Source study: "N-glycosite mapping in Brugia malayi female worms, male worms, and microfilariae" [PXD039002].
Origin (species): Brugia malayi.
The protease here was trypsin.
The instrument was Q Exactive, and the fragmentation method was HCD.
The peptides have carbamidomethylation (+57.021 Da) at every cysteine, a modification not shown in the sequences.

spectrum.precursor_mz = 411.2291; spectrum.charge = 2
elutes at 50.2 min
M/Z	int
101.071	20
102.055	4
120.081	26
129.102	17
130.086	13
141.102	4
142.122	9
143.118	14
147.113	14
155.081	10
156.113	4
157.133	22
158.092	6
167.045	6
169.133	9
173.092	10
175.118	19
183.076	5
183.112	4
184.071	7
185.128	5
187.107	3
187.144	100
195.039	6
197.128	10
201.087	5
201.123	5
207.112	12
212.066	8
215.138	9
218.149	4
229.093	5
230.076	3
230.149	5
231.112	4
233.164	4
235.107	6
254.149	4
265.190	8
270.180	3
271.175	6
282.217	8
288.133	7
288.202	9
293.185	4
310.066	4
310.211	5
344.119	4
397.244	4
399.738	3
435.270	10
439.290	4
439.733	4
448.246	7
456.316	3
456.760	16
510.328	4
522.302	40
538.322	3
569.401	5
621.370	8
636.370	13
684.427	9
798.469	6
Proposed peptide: EAVSFLR (fairly confident)
Modified residues: none
Formula: C37H60N10O11
Calculated mass: 820.4443 Da
Precursor mass error: -0.8 ppm
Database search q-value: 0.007
Ion assignments: 102.055 (a1), 120.081 (imm(F)), 158.092 (y1-NH3), 173.092 (a2), 175.118 (y1), 183.076 (b2-H2O), 201.087 (b2), 271.175 (y2-NH3), 288.202 (y2), 435.270 (y3), 522.302 (y4), 621.370 (y5)